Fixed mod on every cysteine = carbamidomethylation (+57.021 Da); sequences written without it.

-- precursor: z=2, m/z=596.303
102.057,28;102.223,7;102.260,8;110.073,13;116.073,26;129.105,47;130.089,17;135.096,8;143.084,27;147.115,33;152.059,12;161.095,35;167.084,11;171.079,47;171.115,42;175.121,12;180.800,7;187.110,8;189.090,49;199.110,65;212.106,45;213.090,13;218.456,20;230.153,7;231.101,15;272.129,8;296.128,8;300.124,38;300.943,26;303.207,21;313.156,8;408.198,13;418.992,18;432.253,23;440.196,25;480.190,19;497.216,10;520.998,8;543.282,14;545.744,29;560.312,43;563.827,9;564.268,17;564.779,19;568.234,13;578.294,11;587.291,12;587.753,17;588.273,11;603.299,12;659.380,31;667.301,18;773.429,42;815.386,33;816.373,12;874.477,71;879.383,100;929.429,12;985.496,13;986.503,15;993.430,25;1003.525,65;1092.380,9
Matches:
#1 STETNVQEGVK (99%)
Chemical formula: C48H82N14O21
Backbone bonds with an ion: 8 of 10
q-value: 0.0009
Source protein: DUF4767 domain-containing protein (CKN69_05140, A0A7Z8G5T8)
Position in protein: 72-82
Protein's organism: Carnobacterium divergens
Observed mass: 1190.591 Da
Identified fragments: 102.06 = immonium E; 129.11 = y1-H2O; 130.09 = y1-NH3; 147.12 = y1; 161.10 = a2; 171.08 = b2-H2O; 189.09 = b2; 300.12 = b3-H2O; 303.21 = y3; 432.25 = y4; 543.28 = y5-NH3; 560.31 = y5; 659.38 = y6; 773.43 = y7; 874.48 = y8; 986.50 = y9-NH3; 1003.53 = y9
Probably mixed in: TPNPDVM[Oxidation]CNK/2 at m/z 596.27, with 199.11 = b2; 313.16 = b3; 568.23 = y4; 667.30 = y5; 879.38 = y7; 993.43 = y8

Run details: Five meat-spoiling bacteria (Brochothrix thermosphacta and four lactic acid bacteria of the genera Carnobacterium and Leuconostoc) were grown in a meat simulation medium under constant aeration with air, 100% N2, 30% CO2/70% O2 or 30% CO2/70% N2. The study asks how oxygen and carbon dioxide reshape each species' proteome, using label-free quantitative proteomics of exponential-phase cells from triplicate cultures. Protease used: trypsin. Acquisition details: instrument Q Exactive HF-X, fragmentation HCD.